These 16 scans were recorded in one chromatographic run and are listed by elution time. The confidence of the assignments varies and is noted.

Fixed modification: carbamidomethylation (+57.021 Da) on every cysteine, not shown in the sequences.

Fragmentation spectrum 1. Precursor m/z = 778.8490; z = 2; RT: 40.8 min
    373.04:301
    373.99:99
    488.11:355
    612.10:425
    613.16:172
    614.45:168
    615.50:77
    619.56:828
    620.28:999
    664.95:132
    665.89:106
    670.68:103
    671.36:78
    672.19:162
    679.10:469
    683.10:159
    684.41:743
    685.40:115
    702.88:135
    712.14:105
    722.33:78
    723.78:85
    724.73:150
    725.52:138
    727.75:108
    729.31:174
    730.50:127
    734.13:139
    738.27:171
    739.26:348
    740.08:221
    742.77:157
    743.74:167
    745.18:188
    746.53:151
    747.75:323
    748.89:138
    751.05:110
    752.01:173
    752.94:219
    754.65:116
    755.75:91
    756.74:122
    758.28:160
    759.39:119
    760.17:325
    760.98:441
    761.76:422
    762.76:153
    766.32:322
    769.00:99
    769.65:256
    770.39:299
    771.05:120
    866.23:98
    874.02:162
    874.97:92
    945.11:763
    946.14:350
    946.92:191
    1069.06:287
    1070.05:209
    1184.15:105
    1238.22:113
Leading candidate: (+42.01)-M(+15.99)EPPVAEDAADPTR
P(correct): 99%
Precursor error: +0.6 ppm; Explained intensity: 31%; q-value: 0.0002
Interpreted peaks:
373.04 → y3
488.11 → y4
745.18 → y7
945.11 → y9
619.56 → y12(2+)
684.41 → y13(2+)
612.10 → b5
683.10 → b6
769.65 → precursor-18(2+)
373.99 → y3+i
946.14 → y9+i

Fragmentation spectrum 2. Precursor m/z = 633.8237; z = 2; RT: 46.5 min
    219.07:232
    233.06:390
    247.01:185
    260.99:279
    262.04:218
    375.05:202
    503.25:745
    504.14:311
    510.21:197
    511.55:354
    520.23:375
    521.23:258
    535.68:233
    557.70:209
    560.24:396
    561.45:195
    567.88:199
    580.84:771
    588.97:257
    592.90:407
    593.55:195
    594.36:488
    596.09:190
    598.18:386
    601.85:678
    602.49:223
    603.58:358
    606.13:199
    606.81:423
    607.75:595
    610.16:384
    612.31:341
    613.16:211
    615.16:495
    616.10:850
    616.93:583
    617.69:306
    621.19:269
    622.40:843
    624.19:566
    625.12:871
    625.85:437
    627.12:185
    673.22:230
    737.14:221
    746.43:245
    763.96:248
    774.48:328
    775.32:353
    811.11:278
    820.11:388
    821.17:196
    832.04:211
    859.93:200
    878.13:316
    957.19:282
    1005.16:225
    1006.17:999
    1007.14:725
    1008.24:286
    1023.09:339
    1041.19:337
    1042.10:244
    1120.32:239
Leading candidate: FLGEM(+15.99)AVQLDK
P(correct): 99%
Precursor error: +0.2 ppm; Explained intensity: 22%; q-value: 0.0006
Interpreted peaks:
375.05 → y3
503.25 → y4
673.22 → y6
820.11 → y7
1006.17 → y9
560.24 → y10(2+)
260.99 → b2
1120.32 → b10
233.06 → a2
504.14 → y4+i
821.17 → y7+i
1007.14 → y9+i

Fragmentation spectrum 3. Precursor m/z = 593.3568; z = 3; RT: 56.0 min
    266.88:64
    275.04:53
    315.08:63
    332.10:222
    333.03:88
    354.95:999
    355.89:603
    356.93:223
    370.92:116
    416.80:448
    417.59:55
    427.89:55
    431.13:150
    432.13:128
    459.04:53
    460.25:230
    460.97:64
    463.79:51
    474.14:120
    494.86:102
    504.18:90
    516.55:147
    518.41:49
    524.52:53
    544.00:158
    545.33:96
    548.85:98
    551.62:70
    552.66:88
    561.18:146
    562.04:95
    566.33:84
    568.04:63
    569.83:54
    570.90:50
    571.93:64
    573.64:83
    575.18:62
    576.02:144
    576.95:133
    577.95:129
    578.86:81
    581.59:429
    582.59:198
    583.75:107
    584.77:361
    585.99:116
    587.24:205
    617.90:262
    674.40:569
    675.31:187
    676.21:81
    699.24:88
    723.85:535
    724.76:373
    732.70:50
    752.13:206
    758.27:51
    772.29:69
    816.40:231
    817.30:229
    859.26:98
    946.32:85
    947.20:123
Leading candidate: LRPIPVGVSSDLLVGQK
P(correct): 99%
Precursor error: +1.3 ppm; Explained intensity: 36%; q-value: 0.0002
Interpreted peaks:
275.04 → y2
332.10 → y3
431.13 → y4
544.00 → y5
772.29 → y7
859.26 → y8
946.32 → y9
551.62 → y11(2+)
416.80 → b8(2+)
460.25 → b9(2+)
561.18 → b11(2+)
617.90 → b12(2+)
674.40 → b13(2+)
723.85 → b14(2+)
752.13 → b15(2+)
816.40 → b16(2+)
315.08 → y3-17
587.24 → precursor-18(3+)

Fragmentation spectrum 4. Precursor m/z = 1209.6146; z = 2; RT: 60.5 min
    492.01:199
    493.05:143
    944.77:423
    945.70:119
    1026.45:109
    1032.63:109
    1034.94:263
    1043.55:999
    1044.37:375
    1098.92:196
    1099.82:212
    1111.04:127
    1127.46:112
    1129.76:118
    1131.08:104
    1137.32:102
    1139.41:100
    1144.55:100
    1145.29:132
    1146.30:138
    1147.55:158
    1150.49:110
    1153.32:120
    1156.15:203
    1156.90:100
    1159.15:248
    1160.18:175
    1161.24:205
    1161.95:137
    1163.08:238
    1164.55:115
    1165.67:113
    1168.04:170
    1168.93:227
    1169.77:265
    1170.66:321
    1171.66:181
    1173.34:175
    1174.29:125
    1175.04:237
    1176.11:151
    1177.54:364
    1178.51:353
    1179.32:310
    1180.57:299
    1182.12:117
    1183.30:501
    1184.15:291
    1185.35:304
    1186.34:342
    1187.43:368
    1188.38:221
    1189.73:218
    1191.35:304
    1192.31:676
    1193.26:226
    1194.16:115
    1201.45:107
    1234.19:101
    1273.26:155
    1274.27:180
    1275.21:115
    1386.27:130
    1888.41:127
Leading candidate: GFQPTPYQLLGGGANVVNHGYTK
P(correct): 60%
Competing matches: anything else, probability 40%
Interpreted peaks:
944.77 → y18(2+)
1043.55 → y20(2+)
1032.63 → b9
1127.46 → b10-18

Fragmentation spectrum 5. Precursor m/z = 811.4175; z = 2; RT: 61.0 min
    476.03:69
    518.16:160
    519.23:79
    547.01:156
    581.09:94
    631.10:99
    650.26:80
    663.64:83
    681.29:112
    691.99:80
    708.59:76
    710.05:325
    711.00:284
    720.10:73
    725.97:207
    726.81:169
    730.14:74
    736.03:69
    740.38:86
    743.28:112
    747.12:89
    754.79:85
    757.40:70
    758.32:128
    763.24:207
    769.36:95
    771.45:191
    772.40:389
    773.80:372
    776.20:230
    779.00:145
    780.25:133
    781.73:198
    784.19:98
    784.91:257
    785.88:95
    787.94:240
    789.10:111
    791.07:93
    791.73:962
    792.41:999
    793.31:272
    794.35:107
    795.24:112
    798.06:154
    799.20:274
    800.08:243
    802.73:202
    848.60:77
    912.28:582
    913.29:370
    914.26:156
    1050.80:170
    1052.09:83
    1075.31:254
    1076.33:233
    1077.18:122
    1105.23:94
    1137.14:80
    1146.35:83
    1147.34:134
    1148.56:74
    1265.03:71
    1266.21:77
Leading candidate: AM(+15.99)ADAAYPALILETR
P(correct): 90%
Precursor error: +1.4 ppm; Explained intensity: 19%; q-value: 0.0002
Interpreted peaks:
518.16 → y4
631.10 → y5
912.28 → y8
1075.31 → y9
1146.35 → y10
476.03 → b5
547.01 → b6
710.05 → b7
691.99 → b7-18
913.29 → y8+i

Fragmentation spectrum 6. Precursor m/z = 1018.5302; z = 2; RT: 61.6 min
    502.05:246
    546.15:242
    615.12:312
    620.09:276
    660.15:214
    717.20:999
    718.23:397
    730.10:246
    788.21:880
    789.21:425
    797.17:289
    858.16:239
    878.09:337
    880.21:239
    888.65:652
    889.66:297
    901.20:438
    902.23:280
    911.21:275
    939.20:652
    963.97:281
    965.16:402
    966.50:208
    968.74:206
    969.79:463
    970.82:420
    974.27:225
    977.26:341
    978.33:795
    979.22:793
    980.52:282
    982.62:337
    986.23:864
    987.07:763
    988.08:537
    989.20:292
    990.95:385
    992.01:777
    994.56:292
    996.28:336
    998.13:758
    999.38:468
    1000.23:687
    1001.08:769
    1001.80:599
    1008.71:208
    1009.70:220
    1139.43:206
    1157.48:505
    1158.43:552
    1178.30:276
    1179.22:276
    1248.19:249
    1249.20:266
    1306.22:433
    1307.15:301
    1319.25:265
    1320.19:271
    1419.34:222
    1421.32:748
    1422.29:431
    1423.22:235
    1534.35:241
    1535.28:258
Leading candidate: IM(+15.99)AGLLDQYNLAGNSQALK
P(correct): 99%
Precursor error: +2.5 ppm; Explained intensity: 32%; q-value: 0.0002
Interpreted peaks:
546.15 → y5
660.15 → y6
717.20 → y7
788.21 → y8
901.20 → y9
1178.30 → y11
1306.22 → y12
1421.32 → y13
1534.35 → y14
502.05 → b5
615.12 → b6
730.10 → b7
858.16 → b8
1248.19 → b11
1319.25 → b12
718.23 → y7+i
789.21 → y8+i
902.23 → y9+i
1307.15 → y12+i
1320.19 → b12+i
1422.29 → y13+i
1535.28 → y14+i

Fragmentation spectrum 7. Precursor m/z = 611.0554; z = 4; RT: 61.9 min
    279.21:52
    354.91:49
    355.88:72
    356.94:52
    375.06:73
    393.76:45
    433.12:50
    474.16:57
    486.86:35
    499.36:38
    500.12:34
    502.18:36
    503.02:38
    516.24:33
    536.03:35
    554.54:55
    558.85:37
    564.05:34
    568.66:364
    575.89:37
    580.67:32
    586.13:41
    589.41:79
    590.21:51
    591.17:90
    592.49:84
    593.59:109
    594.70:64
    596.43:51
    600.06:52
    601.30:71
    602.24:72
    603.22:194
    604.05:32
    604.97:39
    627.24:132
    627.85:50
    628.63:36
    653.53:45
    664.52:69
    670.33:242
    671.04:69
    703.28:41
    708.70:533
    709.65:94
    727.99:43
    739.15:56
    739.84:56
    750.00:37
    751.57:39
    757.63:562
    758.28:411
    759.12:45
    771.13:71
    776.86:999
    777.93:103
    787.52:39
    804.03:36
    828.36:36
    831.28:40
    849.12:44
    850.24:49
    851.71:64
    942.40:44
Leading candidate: LGFDEAFNYKEEPDLDAALKR
P(correct): 99%
Precursor error: +0.6 ppm; Explained intensity: 39%; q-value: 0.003
Interpreted peaks:
670.33 → y17(3+)
708.70 → y18(3+)
757.63 → y19(3+)
776.86 → y20(3+)
433.12 → b4
593.59 → b10(2+)

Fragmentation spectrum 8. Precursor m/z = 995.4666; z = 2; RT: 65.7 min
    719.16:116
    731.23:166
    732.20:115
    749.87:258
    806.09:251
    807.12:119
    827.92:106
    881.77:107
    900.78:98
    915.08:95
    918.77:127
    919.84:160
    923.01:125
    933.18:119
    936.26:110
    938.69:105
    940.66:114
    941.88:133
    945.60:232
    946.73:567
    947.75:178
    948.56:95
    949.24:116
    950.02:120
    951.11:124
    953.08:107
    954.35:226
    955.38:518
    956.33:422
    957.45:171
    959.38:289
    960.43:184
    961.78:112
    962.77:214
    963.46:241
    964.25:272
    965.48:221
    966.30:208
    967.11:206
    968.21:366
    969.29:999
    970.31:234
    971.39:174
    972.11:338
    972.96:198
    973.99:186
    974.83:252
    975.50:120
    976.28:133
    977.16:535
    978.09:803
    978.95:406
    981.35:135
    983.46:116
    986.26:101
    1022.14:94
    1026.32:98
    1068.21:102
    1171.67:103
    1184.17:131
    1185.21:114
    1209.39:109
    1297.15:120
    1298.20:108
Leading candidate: YTEWLNDVYSSEISQR
P(correct): 90%
Precursor error: +3.5 ppm; Explained intensity: 9%; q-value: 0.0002
Interpreted peaks:
969.29 → y8
970.31 → y8+i

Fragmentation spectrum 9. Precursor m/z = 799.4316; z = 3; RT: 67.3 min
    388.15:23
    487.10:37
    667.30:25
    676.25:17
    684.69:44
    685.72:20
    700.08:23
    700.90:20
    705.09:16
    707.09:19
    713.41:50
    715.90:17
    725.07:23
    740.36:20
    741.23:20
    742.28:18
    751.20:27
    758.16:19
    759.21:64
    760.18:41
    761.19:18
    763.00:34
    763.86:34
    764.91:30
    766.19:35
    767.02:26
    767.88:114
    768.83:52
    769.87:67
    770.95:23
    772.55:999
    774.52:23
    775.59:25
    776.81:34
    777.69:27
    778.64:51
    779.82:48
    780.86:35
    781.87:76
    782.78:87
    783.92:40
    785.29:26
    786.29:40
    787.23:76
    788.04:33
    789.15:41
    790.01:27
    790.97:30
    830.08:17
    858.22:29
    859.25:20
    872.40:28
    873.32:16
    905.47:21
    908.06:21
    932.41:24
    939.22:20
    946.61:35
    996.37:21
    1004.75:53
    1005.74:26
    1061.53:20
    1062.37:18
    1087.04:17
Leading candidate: QLNDLNQTIEQAGLANSVVIQK
P(correct): 60%
Competing matches: anything else, probability 40%
Interpreted peaks:
388.15 → y3

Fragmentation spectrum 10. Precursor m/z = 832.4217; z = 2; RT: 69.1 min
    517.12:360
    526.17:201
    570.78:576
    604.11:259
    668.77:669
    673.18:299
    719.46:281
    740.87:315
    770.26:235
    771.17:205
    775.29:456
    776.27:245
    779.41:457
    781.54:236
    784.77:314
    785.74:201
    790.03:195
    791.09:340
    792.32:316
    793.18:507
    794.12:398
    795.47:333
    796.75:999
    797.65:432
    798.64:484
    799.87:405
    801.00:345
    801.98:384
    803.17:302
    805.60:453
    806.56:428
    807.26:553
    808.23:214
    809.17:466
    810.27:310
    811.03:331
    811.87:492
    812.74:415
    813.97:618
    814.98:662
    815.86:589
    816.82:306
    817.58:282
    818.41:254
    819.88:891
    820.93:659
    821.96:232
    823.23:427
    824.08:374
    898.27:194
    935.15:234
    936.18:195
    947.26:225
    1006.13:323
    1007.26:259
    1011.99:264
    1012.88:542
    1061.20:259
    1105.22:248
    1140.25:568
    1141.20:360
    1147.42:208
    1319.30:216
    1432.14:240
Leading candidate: NTETLVADFGEAAIGR
P(correct): 90%
Precursor error: +4.5 ppm; Explained intensity: 3%; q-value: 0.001
Interpreted peaks:
673.18 → y7
823.23 → precursor-18(2+)

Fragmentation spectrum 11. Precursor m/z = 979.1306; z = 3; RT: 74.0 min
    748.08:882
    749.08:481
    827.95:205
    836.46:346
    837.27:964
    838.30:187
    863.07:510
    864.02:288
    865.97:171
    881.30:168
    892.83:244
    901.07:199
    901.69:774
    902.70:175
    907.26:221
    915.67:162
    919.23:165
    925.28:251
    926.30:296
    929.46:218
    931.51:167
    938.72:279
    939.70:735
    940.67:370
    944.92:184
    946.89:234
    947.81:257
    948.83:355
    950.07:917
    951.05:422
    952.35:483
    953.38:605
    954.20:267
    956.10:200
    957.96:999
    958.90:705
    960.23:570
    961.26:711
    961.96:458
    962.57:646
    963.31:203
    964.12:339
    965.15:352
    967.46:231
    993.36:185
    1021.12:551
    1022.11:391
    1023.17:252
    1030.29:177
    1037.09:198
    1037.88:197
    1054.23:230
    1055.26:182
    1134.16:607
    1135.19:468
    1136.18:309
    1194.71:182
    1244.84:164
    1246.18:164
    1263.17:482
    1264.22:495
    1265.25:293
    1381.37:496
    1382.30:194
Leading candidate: SQQSVM(+15.99)EASGLEPLLTNLASDPDM(+15.99)DVR
P(correct): 90%
Precursor error: +3.8 ppm; Explained intensity: 29%; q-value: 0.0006
Interpreted peaks:
748.08 → y6
863.07 → y7
950.07 → y8
964.12 → b9
993.36 → b19(2+)
1381.37 → b26(2+)
901.07 → y16(2+) or b17(2+)
957.96 → y17(2+) or b18(2+)
1021.12 → y9 or b10
1134.16 → y10 or b11
749.08 → y6+i
864.02 → y7+i
951.05 → y8+i

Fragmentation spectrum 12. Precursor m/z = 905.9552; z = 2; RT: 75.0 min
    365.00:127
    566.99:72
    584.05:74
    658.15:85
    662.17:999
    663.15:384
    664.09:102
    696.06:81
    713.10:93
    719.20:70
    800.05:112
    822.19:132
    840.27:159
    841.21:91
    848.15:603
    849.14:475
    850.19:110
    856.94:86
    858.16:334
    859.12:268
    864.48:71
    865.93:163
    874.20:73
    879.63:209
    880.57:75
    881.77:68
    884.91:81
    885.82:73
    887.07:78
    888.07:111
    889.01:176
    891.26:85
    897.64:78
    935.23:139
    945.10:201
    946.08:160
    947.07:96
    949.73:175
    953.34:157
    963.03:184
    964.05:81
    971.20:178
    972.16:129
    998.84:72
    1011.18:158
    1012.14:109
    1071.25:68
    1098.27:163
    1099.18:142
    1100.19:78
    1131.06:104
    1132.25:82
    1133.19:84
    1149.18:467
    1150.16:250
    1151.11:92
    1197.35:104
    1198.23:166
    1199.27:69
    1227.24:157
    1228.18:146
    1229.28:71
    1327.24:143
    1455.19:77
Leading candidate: AANVEVESYWPSLFAK
P(correct): 90%
Precursor error: +1.2 ppm; Explained intensity: 45%; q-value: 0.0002
Interpreted peaks:
365.00 → y3
662.17 → y6
848.15 → y7
1011.18 → y8
1098.27 → y9
1227.24 → y10
584.05 → b6
713.10 → b7
800.05 → b8
963.03 → b9
1149.18 → b10
719.20 → y12-18(2+)
566.99 → b6-17
696.06 → b7-17
945.10 → b9-18
663.15 → y6+i
964.05 → b9+i
1012.14 → y8+i
1099.18 → y9+i
1150.16 → b10+i

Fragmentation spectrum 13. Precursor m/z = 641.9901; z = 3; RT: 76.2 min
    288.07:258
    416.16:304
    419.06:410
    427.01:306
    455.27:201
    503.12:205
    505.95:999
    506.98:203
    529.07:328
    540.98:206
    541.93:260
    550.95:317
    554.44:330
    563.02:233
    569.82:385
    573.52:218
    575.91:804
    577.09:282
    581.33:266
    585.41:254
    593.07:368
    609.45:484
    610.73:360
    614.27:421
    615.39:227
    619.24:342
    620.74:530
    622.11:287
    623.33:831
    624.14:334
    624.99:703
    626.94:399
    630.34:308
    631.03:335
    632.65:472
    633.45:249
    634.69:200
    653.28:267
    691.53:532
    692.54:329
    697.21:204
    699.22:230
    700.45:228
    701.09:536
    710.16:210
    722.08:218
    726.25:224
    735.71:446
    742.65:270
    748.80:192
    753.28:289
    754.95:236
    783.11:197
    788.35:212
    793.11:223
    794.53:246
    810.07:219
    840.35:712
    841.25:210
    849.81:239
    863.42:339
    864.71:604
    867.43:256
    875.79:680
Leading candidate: LLDISPFGLM(+15.99)DSLSPM(+15.99)R
P(correct): 95%
Precursor error: +0.2 ppm; Explained intensity: 20%; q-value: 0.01
Interpreted peaks:
419.06 → y3
505.95 → y4
619.24 → y5
569.82 → y10(2+)
735.71 → y13(2+)
849.81 → y15(2+)
455.27 → b4
653.28 → b12(2+)
753.28 → b14(2+)
875.79 → b16(2+)
506.98 → y4+i

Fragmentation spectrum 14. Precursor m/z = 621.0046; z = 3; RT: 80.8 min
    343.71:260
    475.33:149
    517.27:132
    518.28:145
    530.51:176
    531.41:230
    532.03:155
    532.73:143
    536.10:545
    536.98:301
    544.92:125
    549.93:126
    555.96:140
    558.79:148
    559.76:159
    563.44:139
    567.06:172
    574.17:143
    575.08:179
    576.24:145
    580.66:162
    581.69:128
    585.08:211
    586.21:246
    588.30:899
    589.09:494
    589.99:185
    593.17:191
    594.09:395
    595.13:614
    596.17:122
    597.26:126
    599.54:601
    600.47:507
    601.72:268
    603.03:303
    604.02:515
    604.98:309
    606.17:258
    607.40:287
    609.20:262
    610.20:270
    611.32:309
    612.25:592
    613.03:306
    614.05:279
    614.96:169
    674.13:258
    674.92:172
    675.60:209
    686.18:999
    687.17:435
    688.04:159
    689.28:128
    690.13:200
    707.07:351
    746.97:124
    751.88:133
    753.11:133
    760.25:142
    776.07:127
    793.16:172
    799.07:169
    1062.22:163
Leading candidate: WAM(+15.99)LGVAGM(+15.99)LLPEVLTK
P(correct): 99%
Precursor error: +1.6 ppm; Explained intensity: 24%; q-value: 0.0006
Interpreted peaks:
686.18 → y6
343.71 → y6(2+)
530.51 → y9(2+)
558.79 → y10(2+)
594.09 → y11(2+)
575.08 → b5
674.13 → b6
475.33 → b9(2+)
1062.22 → b10
588.30 → b11(2+)
687.17 → y6+i

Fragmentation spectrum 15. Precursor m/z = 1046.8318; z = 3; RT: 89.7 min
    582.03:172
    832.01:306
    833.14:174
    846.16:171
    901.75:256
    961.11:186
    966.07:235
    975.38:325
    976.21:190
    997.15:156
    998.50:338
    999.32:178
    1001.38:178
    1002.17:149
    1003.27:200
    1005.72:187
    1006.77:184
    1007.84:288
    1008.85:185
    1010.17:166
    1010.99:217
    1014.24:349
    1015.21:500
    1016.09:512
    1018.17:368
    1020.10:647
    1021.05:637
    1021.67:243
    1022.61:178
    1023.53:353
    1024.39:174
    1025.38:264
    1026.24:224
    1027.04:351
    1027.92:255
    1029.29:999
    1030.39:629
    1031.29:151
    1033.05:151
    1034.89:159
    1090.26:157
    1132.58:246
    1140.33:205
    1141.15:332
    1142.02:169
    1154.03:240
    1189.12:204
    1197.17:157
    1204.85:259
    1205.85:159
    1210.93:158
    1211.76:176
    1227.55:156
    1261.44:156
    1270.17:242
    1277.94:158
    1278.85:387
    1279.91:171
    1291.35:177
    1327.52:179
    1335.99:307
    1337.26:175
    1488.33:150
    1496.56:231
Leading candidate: EKGAEPSEFEESVAQALFDLENTNNELK
P(correct): 90%
Precursor error: +1.9 ppm; Explained intensity: 8%; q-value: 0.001
Interpreted peaks:
1018.17 → y18(2+)
1033.05 → b19(2+)
1154.03 → b21(2+)
1210.93 → b22(2+)
1261.44 → b23(2+)
975.38 → b9 or b18(2+)

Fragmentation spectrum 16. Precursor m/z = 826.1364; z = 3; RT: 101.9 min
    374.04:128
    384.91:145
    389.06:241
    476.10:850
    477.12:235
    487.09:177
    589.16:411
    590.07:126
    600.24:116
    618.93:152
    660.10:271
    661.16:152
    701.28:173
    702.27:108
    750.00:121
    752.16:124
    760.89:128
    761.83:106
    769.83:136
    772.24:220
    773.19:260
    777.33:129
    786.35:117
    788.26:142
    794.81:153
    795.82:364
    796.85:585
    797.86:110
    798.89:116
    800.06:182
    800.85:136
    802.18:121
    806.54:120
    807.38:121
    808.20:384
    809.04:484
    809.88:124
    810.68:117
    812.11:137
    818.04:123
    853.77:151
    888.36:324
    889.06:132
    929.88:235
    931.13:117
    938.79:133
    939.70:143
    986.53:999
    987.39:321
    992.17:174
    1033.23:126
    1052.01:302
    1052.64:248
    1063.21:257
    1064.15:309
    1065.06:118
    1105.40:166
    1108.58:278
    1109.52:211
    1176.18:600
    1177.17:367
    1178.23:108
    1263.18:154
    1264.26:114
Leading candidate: (-17.03)-QKPLLIVAEDVDSEALATLILNK
P(correct): 90%
Precursor error: +1.5 ppm; Explained intensity: 21%; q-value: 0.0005
Interpreted peaks:
374.04 → y3
600.24 → y5
701.28 → y6
760.89 → b14(2+)
796.85 → b15(2+)
888.36 → b17(2+)
1052.01 → b20(2+)
1108.58 → b21(2+)
986.53 → b19-18(2+)

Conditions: Digestion enzyme: trypsin. Note that fragmentation was by CID. Fragment m/z values are accurate only to about 0.5.